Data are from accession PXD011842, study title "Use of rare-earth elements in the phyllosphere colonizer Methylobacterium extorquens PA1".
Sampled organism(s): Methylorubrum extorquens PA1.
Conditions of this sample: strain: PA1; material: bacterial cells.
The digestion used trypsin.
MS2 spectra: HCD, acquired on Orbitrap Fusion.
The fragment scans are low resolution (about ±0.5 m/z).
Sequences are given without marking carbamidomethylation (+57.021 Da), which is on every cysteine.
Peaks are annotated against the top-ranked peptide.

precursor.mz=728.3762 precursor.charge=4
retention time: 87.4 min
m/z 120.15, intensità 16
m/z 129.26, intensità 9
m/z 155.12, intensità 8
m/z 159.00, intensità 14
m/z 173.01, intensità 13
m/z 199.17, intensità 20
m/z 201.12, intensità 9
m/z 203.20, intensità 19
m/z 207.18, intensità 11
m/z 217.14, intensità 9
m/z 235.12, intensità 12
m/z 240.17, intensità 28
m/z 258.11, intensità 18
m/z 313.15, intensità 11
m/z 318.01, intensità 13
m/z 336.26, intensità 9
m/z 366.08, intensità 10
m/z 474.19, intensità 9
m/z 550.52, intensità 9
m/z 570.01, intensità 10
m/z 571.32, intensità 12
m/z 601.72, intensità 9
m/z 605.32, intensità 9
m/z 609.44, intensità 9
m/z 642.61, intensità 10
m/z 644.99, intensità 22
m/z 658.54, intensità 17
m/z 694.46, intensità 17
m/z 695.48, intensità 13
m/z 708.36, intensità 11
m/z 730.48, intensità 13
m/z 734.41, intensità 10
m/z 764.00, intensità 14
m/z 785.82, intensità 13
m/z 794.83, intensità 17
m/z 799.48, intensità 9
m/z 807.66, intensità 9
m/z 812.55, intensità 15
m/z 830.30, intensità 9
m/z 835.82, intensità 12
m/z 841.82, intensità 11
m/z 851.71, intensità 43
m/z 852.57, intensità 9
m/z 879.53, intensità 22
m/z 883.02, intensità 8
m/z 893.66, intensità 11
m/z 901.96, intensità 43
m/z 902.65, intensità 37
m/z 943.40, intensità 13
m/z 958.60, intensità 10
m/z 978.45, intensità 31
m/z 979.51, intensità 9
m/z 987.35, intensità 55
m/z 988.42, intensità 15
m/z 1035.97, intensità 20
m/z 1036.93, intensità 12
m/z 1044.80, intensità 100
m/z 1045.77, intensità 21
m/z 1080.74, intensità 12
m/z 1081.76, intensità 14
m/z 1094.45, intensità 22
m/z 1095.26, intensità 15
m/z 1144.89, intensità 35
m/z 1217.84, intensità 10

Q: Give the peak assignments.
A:
mz,ion
120.15,immonium F
159.00,b2
240.17,b3-H2O
258.11,b3
605.32,b6-H2O or b12++
609.44,y11++
644.99,y12++
658.54,y19+++
694.46,y13++ or b20+++
794.83,y15++
830.30,y8
851.71,y16++
901.96,y17++
943.40,y9
958.60,y18++
987.35,y19++
1044.80,y20++
1080.74,y10
1094.45,y21++
1144.89,y22++

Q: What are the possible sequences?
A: ASVMSFTVDGLTNEAVAHHLDSLGIAVR
Confidence: very strong, 99%

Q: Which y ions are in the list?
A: y8, y9, y10, y11, y12, y15, y16, y17, y18, y19, y20, y21 and y22.

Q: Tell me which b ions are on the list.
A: b2 and b3.

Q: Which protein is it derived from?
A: cysteine desulfurase (KEC54_06695, A0AAX3WM19), residues 602 to 629 (not unique: other genes encoding it, 1).

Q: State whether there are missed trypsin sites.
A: Count: 0.